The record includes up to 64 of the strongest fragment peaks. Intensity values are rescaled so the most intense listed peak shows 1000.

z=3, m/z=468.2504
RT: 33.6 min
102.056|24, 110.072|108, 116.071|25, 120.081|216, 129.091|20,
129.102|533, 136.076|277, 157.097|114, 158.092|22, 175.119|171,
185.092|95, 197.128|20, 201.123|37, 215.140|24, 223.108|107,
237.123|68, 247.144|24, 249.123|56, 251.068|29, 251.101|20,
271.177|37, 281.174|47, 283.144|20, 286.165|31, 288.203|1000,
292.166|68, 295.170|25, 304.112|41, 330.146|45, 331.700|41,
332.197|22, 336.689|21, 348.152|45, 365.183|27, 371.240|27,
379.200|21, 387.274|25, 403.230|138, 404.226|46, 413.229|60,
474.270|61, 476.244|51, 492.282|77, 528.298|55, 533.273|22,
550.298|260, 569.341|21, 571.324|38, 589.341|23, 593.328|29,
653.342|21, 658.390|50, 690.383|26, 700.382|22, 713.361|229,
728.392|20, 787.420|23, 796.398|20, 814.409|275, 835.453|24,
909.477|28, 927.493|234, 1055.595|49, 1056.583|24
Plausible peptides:
#1 PSYKLTYFDIR	99%
Monoisotopic mass: 1401.7293 Da
Explained intensity: 72%
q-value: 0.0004
Observed mass: 1401.729 Da
Marked peaks:
175.12	y1 +R
288.20	y2 +I
403.23	y3 +D
550.30	y4 +F
713.36	y5 +Y
814.41	y6 +T
927.49	y7 +L
1055.60	y8 +K
528.30	y8++
653.34	y10++ +SY
185.09	b2 +PS
348.15	b3 +Y
476.24	b4 +K
589.34	b5 +L
295.17	b5++
690.38	b6 +T
158.09	y1-NH3
271.18	y2-NH3
533.27	y4-NH3
796.40	y6-H2O
909.48	y7-H2O
330.15	b3-H2O
571.32	b5-H2O
286.17	b5-H2O++
336.69	b6-H2O++
157.10	a2
197.13	internal-LT-H2O
215.14	internal-LT
223.11	internal-SY-CO
251.10	internal-SY
292.17	internal-YK
379.20	internal-SYK
492.28	internal-SYKL
120.08	immonium F
136.08	immonium Y

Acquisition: The sample analysed here came from Pocillopora acuta. Digestion was done with trypsin. For these measurements the instrument was Q Exactive HF and fragmentation was done by HCD.